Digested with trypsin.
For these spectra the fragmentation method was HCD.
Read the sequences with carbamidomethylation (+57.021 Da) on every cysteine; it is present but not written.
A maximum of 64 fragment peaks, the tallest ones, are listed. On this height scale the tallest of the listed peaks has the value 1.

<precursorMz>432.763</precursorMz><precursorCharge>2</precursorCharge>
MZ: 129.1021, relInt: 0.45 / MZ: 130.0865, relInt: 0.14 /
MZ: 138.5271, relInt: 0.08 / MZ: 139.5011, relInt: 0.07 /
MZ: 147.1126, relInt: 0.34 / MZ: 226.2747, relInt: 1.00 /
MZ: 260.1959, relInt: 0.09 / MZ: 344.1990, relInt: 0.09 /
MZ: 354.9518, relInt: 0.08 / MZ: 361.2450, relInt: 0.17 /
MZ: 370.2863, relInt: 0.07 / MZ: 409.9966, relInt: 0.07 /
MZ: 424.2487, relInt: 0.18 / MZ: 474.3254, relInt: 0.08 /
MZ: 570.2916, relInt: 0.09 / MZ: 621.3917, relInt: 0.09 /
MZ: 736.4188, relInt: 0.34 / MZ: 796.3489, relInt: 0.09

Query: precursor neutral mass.
Neutral mass = 2 × (m/z − 1.00728) = 863.511 Da.

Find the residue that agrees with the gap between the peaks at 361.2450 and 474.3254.
Observed difference: 113.0804. Matching residue: leucine or isoleucine (L/I). Residue mass: 113.0841.

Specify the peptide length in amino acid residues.
Number of residues: 7.

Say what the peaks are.
y1 +K (147.1126), y2 +L (260.1959), y3 +T (361.2450), y4 +I (474.3254), y5 +F (621.3917), y6 +D (736.4188), y1-H2O (129.1021), y1-NH3 (130.0865), prec-NH3++ (424.2487)

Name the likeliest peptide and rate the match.
KDFITLK
Confidence in the match: confident, 99%

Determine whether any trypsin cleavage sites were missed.
The peptide has 1, after K1.

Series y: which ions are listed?
y1, y2, y3, y4, y5 and y6.

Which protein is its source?
DNA-directed RNA polymerase subunit beta'' (rpoC2, Q7PCJ6, Chlamydomonas reinhardtii), residues 2157 to 2163.

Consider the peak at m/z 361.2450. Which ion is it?
The signal at m/z 361.2450 corresponds to y3, namely the last 3 residues (TLK), charge 1+.